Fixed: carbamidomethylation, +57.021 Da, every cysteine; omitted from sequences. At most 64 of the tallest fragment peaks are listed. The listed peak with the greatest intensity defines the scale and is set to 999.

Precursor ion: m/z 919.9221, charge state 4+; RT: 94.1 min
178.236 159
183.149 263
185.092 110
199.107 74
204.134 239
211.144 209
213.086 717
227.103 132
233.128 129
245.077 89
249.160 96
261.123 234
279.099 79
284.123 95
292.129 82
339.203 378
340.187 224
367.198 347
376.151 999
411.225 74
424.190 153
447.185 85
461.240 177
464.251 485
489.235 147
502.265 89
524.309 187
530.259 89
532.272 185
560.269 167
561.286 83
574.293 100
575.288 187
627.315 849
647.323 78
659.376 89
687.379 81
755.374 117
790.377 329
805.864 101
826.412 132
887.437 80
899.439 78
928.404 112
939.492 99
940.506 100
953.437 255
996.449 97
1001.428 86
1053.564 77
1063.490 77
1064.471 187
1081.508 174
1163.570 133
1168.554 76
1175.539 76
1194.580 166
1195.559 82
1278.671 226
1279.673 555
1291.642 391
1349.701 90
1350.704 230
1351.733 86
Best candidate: DEDKDKVGNIEYFGMGGYYGFPLQYYPYYGK, probable
PTMs: none
Theoretical neutral mass: 3675.6544 Da
Explained intensity: 33%
Cleavages seen: 12 of 30
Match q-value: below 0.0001
Organism: Mus musculus
Observed mass: 3675.659 Da
Labelled peaks: {"y2": 204.13, "b2": 245.08, "internal PLQ": 339.20, "y3": 367.20, "internal YYP": 424.19, "internal PLQY": 502.27, "y4": 530.26, "y5": 627.32, "y6": 790.38, "b14++": 805.86, "b17++": 928.40, "y7": 953.44, "b18-NH3++": 1001.43, "y8-NH3": 1064.47, "y8": 1081.51, "y9": 1194.58, "y10": 1291.64}

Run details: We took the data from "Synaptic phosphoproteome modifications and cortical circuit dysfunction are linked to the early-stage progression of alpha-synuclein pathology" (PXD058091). The biological source of the sample is Mus musculus. The sample: strain: C57; material: sensorimotor cortex homogenate; treatment: alpha-synuclein preformed fibrils; time: 3 months post-injection; extract: phosphopeptide enrichment (PolyMAC). Digest: trypsin. Precursors were fragmented using HCD; instrument: Orbitrap Fusion Lumos.